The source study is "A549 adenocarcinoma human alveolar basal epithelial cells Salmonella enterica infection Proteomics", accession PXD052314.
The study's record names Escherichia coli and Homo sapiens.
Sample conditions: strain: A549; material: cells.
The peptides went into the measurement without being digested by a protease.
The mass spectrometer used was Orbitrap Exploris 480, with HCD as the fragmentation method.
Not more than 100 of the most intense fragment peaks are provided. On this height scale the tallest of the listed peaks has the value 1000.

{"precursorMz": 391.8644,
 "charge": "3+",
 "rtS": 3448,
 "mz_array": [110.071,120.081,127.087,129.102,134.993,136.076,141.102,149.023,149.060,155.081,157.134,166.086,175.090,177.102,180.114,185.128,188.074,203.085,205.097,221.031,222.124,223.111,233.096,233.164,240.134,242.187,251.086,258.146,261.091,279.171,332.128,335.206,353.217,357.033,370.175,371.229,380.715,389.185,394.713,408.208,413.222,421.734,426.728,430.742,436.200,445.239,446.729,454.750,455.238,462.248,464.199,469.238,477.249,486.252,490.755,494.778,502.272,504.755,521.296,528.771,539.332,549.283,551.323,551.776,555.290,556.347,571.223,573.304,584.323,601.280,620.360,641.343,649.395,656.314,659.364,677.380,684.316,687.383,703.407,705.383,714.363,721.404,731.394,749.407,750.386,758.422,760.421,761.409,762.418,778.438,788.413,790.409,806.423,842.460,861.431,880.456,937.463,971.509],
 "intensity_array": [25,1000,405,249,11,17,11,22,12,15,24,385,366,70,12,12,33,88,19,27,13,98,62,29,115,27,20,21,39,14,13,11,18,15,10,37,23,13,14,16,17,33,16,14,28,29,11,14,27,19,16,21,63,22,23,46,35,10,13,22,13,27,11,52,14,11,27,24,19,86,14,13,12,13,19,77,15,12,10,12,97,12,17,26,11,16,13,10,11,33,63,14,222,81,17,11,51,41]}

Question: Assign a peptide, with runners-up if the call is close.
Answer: AMEKIKCFGF [confident]

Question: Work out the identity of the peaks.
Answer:
- 120.081: Imm-F
- 166.086: y1
- 175.090: a2
- 240.134: int(EK-H2O)
- 223.111: y2
- 714.363: y6
- 203.085: b2
- 601.280: y5
- 842.460: y7
- 477.249: y8-H2O++
- 233.096: int(ME-CO)
- 551.776: y9++
- 971.509: y8
- 261.091: int(ME)
- 371.229: int(EKI)
- 502.272: int(MEKI)
- 421.734: y7++
- 436.200: int(KCFG)
- 242.187: int(KI)
- 573.304: b5
- 486.252: y8++
- 258.146: int(EK)
- 251.086: int(CF)
- 205.097: y2-H2O
- 353.217: int(EKI-H2O)
- 413.222: y7-NH3++
- 555.290: b5-H2O
- 332.128: b3
- 389.185: int(MEK)
- 504.755: b9++
- 370.175: y3

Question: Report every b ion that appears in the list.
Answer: b2, b3, b5 and b9.

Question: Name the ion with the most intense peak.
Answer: m/z 120.081 is labelled Imm-F, which refers to the immonium ion of phenylalanine.

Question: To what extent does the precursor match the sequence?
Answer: We calculate m/z 391.8647, so the error is -0.7 ppm.

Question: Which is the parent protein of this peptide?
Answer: Cytosolic purine 5'-nucleotidase (NT5C2, P49902, Homo sapiens), residues 42 to 51.